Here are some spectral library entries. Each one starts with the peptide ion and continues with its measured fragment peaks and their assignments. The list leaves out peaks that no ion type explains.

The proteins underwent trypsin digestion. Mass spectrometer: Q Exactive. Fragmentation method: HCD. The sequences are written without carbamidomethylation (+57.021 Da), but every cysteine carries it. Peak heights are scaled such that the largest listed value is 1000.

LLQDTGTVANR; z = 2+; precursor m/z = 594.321
84.045 ... 205 [immonium Q-NH3] | 86.097 ... 1000 [immonium L/I] | 101.071 ... 502 [immonium Q] | 175.118 ... 241 [y1] | 199.180 ... 940 [a2] | 227.174 ... 397 [b2] |
242.149 ... 158 [int(LQ)] | 244.092 ... 201 [int(QD)] | 355.232 ... 127 [b3] | 360.197 ... 309 [y3] | 459.266 ... 191 [y4] | 472.231 ... 741 [y9-H2O^2] |
481.236 ... 211 [y9^2] | 537.775 ... 139 [y10^2] | 560.316 ... 157 [y5] | 617.333 ... 463 [y6] | 718.380 ... 507 [y7] | 833.407 ... 883 [y8] |
944.439 ... 177 [y9-NH3] | 961.465 ... 709 [y9]
Reliability: very high

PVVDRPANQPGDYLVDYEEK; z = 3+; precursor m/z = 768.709
169.133 ... 900 [a2] | 197.128 ... 502 [b2] | 270.107 ... 169 [int(PGD)] | 276.154 ... 143 [y2] | 433.170 ... 189 [int(PGDY)] | 489.260 ... 417 [b9^2] |
567.321 ... 116 [b5] | 568.256 ... 264 [y4] | 623.810 ... 203 [b12^2] | 664.303 ... 418 [y11^2] | 683.283 ... 272 [y5] | 705.341 ... 100 [b13^2] |
763.031 ... 130 [parent-NH3^3] | 782.354 ... 348 [y6] | 849.453 ... 242 [b8] | 895.435 ... 215 [y7] | 949.518 ... 127 [a9] | 977.511 ... 504 [b9] |
1004.962 ... 170 [y17^2] | 1045.984 ... 174 [y18-NH3^2] | 1054.497 ... 1000 [y18^2] | 1058.500 ... 212 [y8] | 1104.028 ... 297 [y19^2] | 1173.524 ... 106 [y9] |
1230.548 ... 188 [y10] | 1327.600 ... 559 [y11]
Reliability: very high

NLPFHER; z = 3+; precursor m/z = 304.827
70.066 ... 892 [immonium P] | 84.045 ... 88 [immonium E-H2O] | 86.097 ... 725 [immonium L/I] | 87.056 ... 113 [a1] | 110.071 ... 74 [immonium H] | 120.081 ... 311 [immonium F] |
175.118 ... 1000 [y1] | 200.138 ... 327 [a2] | 221.113 ... 235 [y3^2] | 229.117 ... 278 [y5^3] | 286.150 ... 250 [y2-H2O] | 287.134 ... 279 [y2-NH3] |
294.647 ... 583 [y4^2] | 343.173 ... 893 [y5^2] | 441.218 ... 356 [y3] | 588.286 ... 307 [y4]
Reliability: very high